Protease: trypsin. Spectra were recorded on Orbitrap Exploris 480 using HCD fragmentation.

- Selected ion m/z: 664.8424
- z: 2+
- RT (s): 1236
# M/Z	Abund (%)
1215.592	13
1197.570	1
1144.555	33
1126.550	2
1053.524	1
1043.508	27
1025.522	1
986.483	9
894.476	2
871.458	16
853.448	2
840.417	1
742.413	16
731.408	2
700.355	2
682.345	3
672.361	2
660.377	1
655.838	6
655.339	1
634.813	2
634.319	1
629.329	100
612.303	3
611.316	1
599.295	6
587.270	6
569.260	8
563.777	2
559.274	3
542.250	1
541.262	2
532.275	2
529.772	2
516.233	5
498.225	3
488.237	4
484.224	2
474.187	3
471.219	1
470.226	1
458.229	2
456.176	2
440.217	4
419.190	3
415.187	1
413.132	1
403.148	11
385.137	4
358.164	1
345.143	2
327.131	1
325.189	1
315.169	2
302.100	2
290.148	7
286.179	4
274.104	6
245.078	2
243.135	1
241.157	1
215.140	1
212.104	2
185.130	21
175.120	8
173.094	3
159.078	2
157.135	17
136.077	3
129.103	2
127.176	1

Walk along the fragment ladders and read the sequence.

Precursor at m/z 664.8424 and 2+, hence neutral mass 1327.670 Da.

Starting from water plus a proton (19.018), the y series reads from the C-terminus:
y1 175.120: +156.102 = R
y2 290.148: +115.028 = D
y3 419.190: +129.042 = E
y4 532.275: +113.085 = L/I
y5 629.329: +97.054 = P
y6 742.413: +113.084 = L/I
y7 871.458: +129.045 = E
y8 986.483: +115.025 = D
y9 1043.508: +57.025 = G
y10 1144.555: +101.047 = T
y11 1215.592: +71.037 = A
Between the last y ion and the whole peptide (MH+): 113.09 = L/I

b-ion ladder, read starting at the N-terminus, from a single proton (1.007):
b2 185.130: +184.123 = a gap that may be A + L/I (this step gives no order)
b3 286.179: +101.049 = T
b5 458.229: +172.050 = a gap that may be D + G (this step gives no order)
b6 587.270: +129.041 = E
b7 700.355: +113.085 = L/I

It matches IATGDEIPIEDR, which is 1327.662 Da by calculation. The masses do not tell L from I, so that choice is not read from the ladders.

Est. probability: 99%
What each peak is: a2 (157.135), internal TG (159.078), internal AT (173.094), y1 (175.120), b2 (185.130), internal EI-CO (215.140), internal EI (243.135), internal DE (245.078), internal TGD (274.104), b3 (286.179), y2 (290.148), internal GDE (302.100), b4-H2O (325.189), internal ATGD (345.143), internal DEI (358.164), internal TGDE (403.148), internal GDEI (415.187), y3 (419.190), b5-H2O (440.217), b5 (458.229), y4 (532.275), a6 (559.274), y10-H2O(2+) (563.777), b6-H2O (569.260), b6 (587.270), y11-H2O(2+) (599.295), y5-H2O (611.316), y5-NH3 (612.303), y5 (629.329), precursor-H2O(2+) (655.838), a7 (672.361), b7-H2O (682.345), b7 (700.355), y6 (742.413), y7-H2O (853.448), y7 (871.458), y8 (986.483), y9 (1043.508), y10-H2O (1126.550), y10 (1144.555), y11 (1215.592)